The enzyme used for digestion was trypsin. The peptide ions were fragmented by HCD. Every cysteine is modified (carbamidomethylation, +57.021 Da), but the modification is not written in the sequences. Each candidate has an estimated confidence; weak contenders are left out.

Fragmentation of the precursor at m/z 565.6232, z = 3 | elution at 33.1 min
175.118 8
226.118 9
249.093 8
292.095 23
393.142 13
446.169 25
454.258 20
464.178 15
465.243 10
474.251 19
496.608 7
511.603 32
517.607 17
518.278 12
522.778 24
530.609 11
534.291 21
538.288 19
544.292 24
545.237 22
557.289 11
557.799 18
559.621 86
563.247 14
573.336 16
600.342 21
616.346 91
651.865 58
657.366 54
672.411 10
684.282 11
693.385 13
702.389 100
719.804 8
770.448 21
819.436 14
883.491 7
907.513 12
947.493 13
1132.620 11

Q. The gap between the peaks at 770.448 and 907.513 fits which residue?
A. Taking the difference yields 137.065, in agreement with histidine (H), residue mass 137.059.

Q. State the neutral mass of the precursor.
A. In daltons, 1693.848, from (m/z − 1.00728) × 3.

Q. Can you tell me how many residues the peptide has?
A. Length: 16 residues.

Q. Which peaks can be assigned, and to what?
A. y(1) 175.118, int. PQ 226.118, b(3) 292.095, b(4) 393.142, b(5)-H2O 446.169, y(8)++ 454.258, b(5) 464.178, y(14)+++ 517.607, parent-CH4SO+++ 544.292, b(6)-H2O 545.237, parent-H2O+++ 559.621, b(6) 563.247, y(5) 600.342, y(11)++ 616.346, y(12)++ 651.865, y(6) 657.366, y(13)-H2O++ 693.385, y(13)++ 702.389, y(7) 770.448, y(8) 907.513, y(10) 1132.620

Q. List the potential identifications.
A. SGM[+15.9949]TAVPQHLGPSLQR
Estimated confidence: almost certain, 99%
Close rivals: nothing close